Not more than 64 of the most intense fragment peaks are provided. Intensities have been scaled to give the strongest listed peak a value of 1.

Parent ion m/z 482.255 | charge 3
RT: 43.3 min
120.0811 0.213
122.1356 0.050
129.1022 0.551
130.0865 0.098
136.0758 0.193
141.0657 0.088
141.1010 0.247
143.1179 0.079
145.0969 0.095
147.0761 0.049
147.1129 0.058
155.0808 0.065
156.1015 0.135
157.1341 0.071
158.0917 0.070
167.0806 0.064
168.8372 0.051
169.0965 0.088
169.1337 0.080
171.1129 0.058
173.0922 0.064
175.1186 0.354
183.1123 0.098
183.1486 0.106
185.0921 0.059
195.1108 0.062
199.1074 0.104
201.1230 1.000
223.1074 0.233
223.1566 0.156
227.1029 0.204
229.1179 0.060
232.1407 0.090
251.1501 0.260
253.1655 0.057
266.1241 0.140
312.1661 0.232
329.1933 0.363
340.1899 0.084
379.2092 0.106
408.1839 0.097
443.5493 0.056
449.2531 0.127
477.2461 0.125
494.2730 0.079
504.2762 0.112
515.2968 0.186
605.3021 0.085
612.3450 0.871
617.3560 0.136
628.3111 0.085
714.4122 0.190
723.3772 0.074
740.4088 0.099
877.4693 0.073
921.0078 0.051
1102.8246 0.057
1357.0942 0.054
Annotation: y1 = 175.1186, y2 = 232.1407, y3 = 329.1933, y5 = 515.2968, y6 = 612.3450, y7 = 740.4088, y8 = 877.4693, b2 = 229.1179, y1-NH3 = 158.0917, y3-NH3 = 312.1661, y7-NH3 = 723.3772, a2 = 201.1230, IPE internal = 340.1899, LHQ internal = 379.2092, PELH internal = 477.2461, PELHQ internal = 605.3021
Peptide: DIPELHQPSVPGR
Certainty: confident
Mods: none
Theoretical neutral mass: 1443.7470 Da
Bonds covered: 8 of 12
Peptide ends: one end was not made by the enzyme
Order not fixed by the main ion series: D1-I2, P3-L5, S9-V10

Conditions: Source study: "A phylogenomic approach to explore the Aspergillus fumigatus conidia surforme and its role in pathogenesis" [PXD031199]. Protein digestion was performed with trypsin. Acquired on Q Exactive HF.